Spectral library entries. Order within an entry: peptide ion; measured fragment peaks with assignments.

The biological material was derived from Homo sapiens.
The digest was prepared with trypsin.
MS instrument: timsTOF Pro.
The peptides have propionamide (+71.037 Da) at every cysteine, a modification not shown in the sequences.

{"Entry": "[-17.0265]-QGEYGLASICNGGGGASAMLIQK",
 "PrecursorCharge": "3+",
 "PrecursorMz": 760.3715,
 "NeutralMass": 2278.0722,
 "mzs": [240.180,257.161,258.148,275.171,286.142,374.243,388.253,397.147,399.226,415.162,416.164,428.212,432.145,433.174,443.160,461.168,487.326,500.184,501.343,518.188,530.293,530.793,546.237,563.325,603.278,618.287,631.272,632.382,634.388,635.405,640.214,650.356,657.237,689.330,690.372,702.312,703.422,751.402,757.365,762.455,771.329,781.887,790.451,816.405,864.480,899.459,902.500,918.514,932.523,949.535,975.521,992.535,1017.531,1032.559,1062.568,1077.588,1089.570,1090.575,1130.607,1191.610,1192.610,1203.604,1263.652,1378.657],
 "intensities": [11,22,13,15,13,17,15,11,12,10,15,15,12,31,11,28,14,16,35,100,11,14,16,12,40,18,59,28,35,12,12,20,10,16,11,21,25,28,16,23,13,13,70,12,19,22,15,22,49,28,60,14,30,27,13,17,18,21,24,14,14,19,23,14],
 "label": ["","y(2)-H2O","y(2)-NH3","y(2)","","","y(3)","","","","","","","a(4)","b(4)-H2O","b(4)","","b(5)-H2O","y(4)","b(5)","","","","","a(6)","","b(6)","y(5)","","","","","","y(14) 2+","","b(7)","y(6)","","","","b(8)-H2O","","y(7)","y(17)-NH3 2+","","","","y(9)","","","y(10)","","","y(11)","","","y(12)","y(12) iso1","","","","y(13)","",""]}
Confidence: 0.99